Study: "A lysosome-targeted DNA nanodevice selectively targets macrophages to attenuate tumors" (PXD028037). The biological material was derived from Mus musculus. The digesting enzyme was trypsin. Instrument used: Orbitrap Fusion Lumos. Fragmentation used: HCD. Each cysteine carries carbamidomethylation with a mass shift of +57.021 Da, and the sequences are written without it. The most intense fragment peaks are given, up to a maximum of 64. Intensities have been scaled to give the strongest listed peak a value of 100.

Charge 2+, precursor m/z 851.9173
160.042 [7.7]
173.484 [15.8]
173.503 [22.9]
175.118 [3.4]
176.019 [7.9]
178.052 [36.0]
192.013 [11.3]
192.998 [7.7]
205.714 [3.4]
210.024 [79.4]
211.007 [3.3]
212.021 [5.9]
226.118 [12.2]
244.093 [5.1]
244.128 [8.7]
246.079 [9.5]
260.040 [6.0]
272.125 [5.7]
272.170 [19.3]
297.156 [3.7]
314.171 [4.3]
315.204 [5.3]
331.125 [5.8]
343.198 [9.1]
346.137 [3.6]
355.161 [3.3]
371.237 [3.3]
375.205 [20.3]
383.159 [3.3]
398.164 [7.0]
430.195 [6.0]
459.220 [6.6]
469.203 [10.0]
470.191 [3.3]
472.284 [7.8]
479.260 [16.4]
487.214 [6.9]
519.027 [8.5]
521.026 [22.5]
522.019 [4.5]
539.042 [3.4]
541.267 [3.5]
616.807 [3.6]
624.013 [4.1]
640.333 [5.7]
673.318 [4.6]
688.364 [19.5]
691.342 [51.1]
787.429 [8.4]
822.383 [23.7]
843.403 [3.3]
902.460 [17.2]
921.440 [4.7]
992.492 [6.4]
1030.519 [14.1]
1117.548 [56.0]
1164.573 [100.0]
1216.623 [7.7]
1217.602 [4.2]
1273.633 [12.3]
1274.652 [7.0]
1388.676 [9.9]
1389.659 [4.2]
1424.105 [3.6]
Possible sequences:
1. VSQDGVSQDVSETVPR 99%
Modified residues: none
Precursor mass error: +1.8 ppm
Backbone bonds with an ion: 12 of 15
Annotated peaks: 1117.548 = y10; 688.364 = y6; 272.170 = y2; 902.460 = y8; 1030.519 = y9; 1273.633 = y12; 226.118 = int. GVS-H2O; 469.203 = b5-H2O; 1388.676 = y13; 244.128 = int. GVS; 787.429 = y7; 472.284 = y4; 1216.623 = y11; 487.214 = b5; 459.220 = a5; 430.195 = b4; 331.125 = int. SQD; 272.125 = int. DGV; 673.318 = b7; 297.156 = b3-H2O; 175.118 = y1; 371.237 = y3; 843.403 = prec-NH3 2+; 470.191 = b5-NH3